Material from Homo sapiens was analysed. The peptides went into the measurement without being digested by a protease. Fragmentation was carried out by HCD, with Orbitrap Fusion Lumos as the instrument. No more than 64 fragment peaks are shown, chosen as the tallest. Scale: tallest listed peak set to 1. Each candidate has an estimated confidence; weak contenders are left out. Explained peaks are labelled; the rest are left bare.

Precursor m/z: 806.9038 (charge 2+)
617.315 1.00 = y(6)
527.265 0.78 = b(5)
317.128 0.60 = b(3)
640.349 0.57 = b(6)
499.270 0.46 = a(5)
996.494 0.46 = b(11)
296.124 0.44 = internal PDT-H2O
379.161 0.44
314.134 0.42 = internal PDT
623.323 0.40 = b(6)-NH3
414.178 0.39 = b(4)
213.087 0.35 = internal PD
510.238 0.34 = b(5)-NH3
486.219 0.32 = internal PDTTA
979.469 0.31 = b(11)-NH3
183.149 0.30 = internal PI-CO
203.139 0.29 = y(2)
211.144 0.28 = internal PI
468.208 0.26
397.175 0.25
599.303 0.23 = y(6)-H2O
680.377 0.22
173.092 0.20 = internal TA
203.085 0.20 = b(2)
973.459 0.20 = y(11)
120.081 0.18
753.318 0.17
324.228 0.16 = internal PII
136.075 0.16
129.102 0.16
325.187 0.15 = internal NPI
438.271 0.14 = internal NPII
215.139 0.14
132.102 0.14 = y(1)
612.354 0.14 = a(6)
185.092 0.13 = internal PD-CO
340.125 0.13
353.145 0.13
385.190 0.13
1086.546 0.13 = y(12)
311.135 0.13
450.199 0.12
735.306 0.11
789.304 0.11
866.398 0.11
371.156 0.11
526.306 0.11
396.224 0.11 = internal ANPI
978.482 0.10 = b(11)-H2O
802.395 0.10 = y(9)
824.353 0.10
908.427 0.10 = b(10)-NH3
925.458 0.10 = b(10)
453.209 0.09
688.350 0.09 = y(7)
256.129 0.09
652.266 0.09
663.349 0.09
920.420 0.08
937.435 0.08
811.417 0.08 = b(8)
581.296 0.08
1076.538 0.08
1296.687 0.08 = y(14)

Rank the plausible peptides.
MANPIIGNGGAPDTTAL
Est. probability: 0.99

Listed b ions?
b2, b3, b4, b5, b6, b8, b10 and b11.

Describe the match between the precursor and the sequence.
The calculated m/z comes out at 806.9036, for an error of +0.2 ppm.